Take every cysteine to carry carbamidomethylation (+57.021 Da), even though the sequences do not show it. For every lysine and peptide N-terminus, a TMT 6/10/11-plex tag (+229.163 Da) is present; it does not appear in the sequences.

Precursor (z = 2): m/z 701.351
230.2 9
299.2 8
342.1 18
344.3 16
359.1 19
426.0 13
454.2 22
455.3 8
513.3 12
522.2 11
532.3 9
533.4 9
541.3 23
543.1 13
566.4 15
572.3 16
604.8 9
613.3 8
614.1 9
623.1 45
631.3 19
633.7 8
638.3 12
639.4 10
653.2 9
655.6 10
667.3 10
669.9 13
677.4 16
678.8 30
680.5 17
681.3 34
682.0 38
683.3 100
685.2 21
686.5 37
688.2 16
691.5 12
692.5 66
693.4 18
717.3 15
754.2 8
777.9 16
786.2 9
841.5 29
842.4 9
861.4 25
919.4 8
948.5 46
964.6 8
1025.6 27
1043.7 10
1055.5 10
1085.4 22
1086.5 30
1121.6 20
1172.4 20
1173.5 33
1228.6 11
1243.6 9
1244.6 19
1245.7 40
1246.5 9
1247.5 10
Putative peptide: SHSGSSSPSPSR (0.99)
Modified residues: only the fixed ones
Molecular formula: C53[13C]4H93N18[15N]O22
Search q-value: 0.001
Organism: Homo sapiens
Fragment annotation: y3 at 359.1; y5 at 543.1; y7 at 717.3; y9 at 861.4; y10 at 948.5; y11 at 1085.4; b2 at 454.2; b3 at 541.3; b5 at 685.2; y3-NH3 at 342.1; y6-NH3 at 613.3; y8-H2O at 786.2; b5-H2O at 667.3; b6-H2O at 754.2; a2 at 426.0; a3 at 513.3; precursor-H2O(2+) at 692.5; b2+i at 455.3

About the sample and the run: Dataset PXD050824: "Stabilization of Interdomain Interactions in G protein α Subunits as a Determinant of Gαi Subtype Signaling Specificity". organism=Homo sapiens. Protein cleavage by trypsin. Setup: Orbitrap Fusion, CID. Fragment masses are of low resolution, good to about 0.5 m/z.